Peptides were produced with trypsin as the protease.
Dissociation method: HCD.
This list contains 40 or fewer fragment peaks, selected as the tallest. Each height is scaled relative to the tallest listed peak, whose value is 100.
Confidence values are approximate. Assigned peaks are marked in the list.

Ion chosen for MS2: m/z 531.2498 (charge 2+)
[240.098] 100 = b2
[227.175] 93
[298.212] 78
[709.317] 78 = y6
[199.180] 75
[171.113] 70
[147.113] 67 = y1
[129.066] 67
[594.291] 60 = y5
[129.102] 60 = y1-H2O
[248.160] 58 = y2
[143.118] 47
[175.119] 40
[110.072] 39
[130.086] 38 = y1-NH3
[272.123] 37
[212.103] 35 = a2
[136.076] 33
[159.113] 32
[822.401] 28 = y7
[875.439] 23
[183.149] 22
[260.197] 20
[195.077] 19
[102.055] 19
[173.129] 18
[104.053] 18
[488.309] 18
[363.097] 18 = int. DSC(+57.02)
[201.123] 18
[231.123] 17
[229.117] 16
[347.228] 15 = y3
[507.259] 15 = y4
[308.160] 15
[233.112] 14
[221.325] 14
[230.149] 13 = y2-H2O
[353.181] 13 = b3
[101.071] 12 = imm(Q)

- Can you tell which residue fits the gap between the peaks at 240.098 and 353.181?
  Taking the difference yields 113.083, in agreement with leucine or isoleucine (L/I), residue mass 113.084.

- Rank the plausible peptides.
  (-17.03)-QQLDSC(+57.02)VTK
Estimated probability: 99%

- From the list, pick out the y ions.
  y1, y2, y3, y4, y5, y6 and y7.

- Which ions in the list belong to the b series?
  b2 and b3.